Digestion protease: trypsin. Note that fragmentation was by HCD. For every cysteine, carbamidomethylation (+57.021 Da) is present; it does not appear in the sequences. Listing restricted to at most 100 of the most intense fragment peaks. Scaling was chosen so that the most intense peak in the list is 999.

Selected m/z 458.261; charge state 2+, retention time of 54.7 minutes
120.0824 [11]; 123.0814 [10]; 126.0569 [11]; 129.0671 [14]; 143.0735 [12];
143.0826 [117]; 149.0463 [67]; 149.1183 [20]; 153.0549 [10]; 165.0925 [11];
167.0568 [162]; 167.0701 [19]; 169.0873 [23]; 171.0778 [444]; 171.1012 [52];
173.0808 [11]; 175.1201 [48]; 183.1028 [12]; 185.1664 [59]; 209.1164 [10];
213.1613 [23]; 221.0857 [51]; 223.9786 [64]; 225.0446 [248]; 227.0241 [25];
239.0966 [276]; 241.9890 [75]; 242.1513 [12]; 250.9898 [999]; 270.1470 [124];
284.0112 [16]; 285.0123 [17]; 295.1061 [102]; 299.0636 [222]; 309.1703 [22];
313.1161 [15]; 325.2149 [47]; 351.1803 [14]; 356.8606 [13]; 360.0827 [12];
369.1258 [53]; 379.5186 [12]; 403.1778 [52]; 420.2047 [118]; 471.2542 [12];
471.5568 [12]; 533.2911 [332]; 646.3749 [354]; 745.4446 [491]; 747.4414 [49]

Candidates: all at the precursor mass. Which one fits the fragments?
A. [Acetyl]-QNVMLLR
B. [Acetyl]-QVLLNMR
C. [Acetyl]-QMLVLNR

B, [Acetyl]-QVLLNMR. b and y ion matches: 3 for A, 7 for B and 3 for C.

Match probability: 99%
Marked peaks:
- 143.0826: a1
- 171.0778: b1
- 175.1201: y1
- 185.1664: internal VL-CO
- 213.1613: internal VL
- 242.1513: a2
- 270.1470: b2
- 403.1778: y3-NH3
- 420.2047: y3
- 533.2911: y4
- 646.3749: y5
- 745.4446: y6